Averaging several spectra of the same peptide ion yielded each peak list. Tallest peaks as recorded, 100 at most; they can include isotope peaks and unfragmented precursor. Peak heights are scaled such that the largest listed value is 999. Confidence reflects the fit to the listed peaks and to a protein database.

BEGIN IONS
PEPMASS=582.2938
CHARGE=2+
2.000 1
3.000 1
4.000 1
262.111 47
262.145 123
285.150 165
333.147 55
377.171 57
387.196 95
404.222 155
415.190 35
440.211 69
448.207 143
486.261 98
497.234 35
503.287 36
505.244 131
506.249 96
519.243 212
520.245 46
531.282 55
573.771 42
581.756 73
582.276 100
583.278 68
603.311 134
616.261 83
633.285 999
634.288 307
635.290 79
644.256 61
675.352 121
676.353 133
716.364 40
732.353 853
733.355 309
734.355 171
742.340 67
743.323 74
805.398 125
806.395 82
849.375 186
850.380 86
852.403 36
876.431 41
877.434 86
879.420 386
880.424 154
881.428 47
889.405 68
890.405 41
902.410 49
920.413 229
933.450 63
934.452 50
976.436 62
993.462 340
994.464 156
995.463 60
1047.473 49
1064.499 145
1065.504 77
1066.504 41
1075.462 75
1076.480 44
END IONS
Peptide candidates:
1. VANFVNAADSR [very high, 99%]
PTMs: none; Formula: C49H78N16O17; Matched intensity: 69%; Bond coverage: 9 of 10; Order taken from the database: S10-R11
Fragment annotation: 633.285 y6, 732.353 y7, 879.420 y8, 993.462 y9, 733.355 y7 M+1, 634.288 y6 M+1, 519.243 y5, 734.355 y7 M+2, 285.150 b3, 994.464 y9 M+1, 880.424 y8 M+1, 1064.499 y10, 448.207 y4, 262.145 y2, 582.276 precursor++, 616.261 y6-NH3, 635.290 y6 M+2, 1065.504 y10 M+1, 440.211 y8++, 976.436 y9-NH3, 995.463 y9 M+2, 377.171 y3, 333.147 int ANF, 531.282 b5, 1047.473 y10-NH3, 902.410 b9, 262.111 int NF, 881.428 y8 M+2, 520.245 y5 M+1, 573.771 precursor-NH3++, 1066.504 y10 M+2, 716.364 b7, 503.287 a5, 497.234 y9++, 415.190 b4-NH3

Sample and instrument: Organism(s): Zea mays. Precursors were fragmented using CID.